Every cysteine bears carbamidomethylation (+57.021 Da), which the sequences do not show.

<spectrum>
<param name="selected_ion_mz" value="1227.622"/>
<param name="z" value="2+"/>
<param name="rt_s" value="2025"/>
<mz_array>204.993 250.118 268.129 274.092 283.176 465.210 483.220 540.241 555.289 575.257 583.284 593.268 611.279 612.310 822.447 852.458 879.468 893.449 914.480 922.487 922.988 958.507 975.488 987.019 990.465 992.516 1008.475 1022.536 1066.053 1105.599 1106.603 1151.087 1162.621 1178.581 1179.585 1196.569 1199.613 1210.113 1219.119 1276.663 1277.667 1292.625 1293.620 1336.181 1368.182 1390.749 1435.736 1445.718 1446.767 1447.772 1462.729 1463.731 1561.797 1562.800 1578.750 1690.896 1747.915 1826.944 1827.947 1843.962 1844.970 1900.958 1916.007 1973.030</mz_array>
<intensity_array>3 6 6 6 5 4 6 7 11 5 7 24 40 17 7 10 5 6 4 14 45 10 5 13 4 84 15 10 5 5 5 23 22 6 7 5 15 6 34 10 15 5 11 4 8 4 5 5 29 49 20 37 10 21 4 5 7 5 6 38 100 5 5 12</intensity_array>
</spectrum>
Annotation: 992.516 y10, 1447.772 y15 13C, 611.279 b8, 1843.962 y19, 1219.119 precursor-NH3++, 1446.767 y15, 593.268 b8-H2O, 1162.621 y12, 1462.729 b17, 612.310 y6, 1008.475 b12, 1277.667 y13 13C, 922.487 y19++, 555.289 y5, 1561.797 y16, 1276.663 y13, 540.241 b7, 583.284 a8, 822.447 y8, 1179.585 b14 13C, 1827.947 y19-NH3 13C, 1178.581 b14, 250.118 b3-H2O, 483.220 b6, 893.449 b11, 268.129 b3, 1106.603 y11 13C, 1826.944 y19-NH3, 1292.625 b15, 283.176 internal PGK, 1105.599 y11, 975.488 y10-NH3, 879.468 y9, 465.210 b6-H2O, 990.465 b12-H2O
Top candidate: GPP(ox)GSAGAPGKDGLNGLP(ox)GPIGP(ox)P(ox)GPR
Probability correct: 35%
Competing matches: GPP(ox)GSAGAPGKDGLNGLP(ox)GPIGPP(ox)GP(ox)R (35%)
Positional isomers that this scan does not fully resolve.
Neutral mass: 2453.229 Da

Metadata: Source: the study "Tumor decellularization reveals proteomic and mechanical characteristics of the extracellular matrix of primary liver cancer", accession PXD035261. The sample was obtained from Homo sapiens. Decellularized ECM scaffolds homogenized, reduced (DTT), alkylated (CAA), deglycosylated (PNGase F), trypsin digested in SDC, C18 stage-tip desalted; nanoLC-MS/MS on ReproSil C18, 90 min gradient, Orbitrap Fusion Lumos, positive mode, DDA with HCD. Peptides were produced with trypsin as the protease. Spectra were acquired by HCD fragmentation; the instrument was Orbitrap Fusion Lumos.